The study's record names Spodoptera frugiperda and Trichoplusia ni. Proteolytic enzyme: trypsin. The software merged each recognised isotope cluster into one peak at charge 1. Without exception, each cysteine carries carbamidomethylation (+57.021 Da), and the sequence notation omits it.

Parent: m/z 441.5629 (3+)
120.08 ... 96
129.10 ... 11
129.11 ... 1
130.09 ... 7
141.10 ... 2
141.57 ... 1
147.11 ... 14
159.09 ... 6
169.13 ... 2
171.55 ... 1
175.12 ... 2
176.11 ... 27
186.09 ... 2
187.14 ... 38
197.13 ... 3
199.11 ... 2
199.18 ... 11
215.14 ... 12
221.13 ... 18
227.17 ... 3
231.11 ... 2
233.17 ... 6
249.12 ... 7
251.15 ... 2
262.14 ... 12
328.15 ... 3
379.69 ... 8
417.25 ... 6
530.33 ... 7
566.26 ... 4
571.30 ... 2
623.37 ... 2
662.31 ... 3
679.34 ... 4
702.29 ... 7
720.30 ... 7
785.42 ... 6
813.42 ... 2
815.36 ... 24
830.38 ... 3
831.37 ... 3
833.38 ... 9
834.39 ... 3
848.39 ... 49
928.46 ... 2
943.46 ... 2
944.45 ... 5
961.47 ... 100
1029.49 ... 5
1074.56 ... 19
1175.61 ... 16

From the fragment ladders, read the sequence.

The precursor sits at m/z 441.5629 with charge 3+, so the neutral mass is 1321.667 Da.

From the C-terminus, the y series, with water plus one proton (19.018) as its origin:
y1 147.11: +128.09 = K
y2 262.14: +115.03 = D
y ion 662.31: +400.17 = an unresolved gap
y ion 848.39: +186.08 = W
y ion 961.47: +113.08 = L/I
y ion 1074.56: +113.09 = L/I
y ion 1175.61: +101.05 = T
Subtracting the last y ion from MH+: 147.06 = F

Combined: FTLLW(400.17 Da)DK. These steps give only the mass of each gap. L is written for L/I.

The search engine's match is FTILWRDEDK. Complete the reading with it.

- RDE: calculated 400.171, observed 400.17
Whole peptide: calculated 1321.667 Da, measured 1321.667.

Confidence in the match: 99%
Interpreted peaks: 147.11 y1, 262.14 y2, 662.31 y5, 848.39 y6, 961.47 y7, 1074.56 y8, 1175.61 y9, 249.12 b2, 129.10 y1-H2O, 130.09 y1-NH3, 830.38 y6-H2O, 831.37 y6-NH3, 943.46 y7-H2O, 944.45 y7-NH3, 231.11 b2-H2O, 221.13 a2, 187.14 internal-TI-CO, 197.13 internal-TI-H2O, 199.18 internal-IL-CO, 215.14 internal-TI, 227.17 internal-IL, 571.30 internal-LWRD, 120.08 imm. F, 159.09 imm. W